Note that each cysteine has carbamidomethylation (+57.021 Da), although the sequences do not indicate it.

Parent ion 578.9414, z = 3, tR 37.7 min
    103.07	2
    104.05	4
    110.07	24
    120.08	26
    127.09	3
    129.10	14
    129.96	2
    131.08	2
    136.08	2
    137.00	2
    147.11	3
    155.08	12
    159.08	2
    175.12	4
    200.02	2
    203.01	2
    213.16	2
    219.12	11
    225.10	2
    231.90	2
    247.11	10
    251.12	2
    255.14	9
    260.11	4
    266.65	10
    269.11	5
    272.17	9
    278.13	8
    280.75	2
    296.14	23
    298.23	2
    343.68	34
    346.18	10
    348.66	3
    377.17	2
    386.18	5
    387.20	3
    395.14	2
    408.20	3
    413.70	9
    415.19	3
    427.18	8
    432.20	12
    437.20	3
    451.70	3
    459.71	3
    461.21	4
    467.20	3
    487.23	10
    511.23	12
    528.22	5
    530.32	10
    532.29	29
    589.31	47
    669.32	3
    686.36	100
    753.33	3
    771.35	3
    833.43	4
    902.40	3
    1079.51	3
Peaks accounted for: 686.36 [y(6)]; 589.31 [y(5)]; 343.68 [y(6)(2+)]; 532.29 [y(4)]; 120.08 [imm F]; 110.07 [imm H]; 296.14 [b(3)]; 155.08 [internal-PG]; 266.65 [y(4)(2+)]; 255.14 [y(2)-NH3]; 272.17 [y(2)]; 278.13 [b(3)-H2O]; 427.18 [b(4)]; 269.11 [internal-HM]; 386.18 [b(7)(2+)]; 528.22 [b(5)]; 833.43 [y(7)]; 175.12 [y(1)]; 104.05 [imm M]; 771.35 [b(7)]; 451.70 [b(8)(2+)]; 127.09 [internal-PG-CO]; 753.33 [b(7)-H2O]; 1079.51 [y(9)]; 902.40 [b(8)]; 131.08 [a(2)]; 377.17 [b(7)-H2O(2+)]; 159.08 [b(2)]; 225.10 [internal-SH]; 136.08 [imm Y]
Top hit: ASHMTKDMFPGPYPR
Match probability: 99%
Molecular formula: C77H115N21O21S2
Theoretical neutral mass: 1733.8018 Da
Error: +0.3 ppm
Bond coverage: 12 of 14
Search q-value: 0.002
Protein's organism: Homo sapiens
Precursor neutral mass: 1733.802 Da
Residues whose order the peaks leave open: A1-S2, P12-Y13

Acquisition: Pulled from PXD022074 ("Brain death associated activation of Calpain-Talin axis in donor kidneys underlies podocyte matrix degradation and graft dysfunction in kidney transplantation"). Biological source: Homo sapiens. The sample: run type: fraction series; material: kidney cortex biopsy, pooled; fraction: gel slice 21. Proteolysis was carried out with trypsin. Mass spectrometer: Q Exactive HF.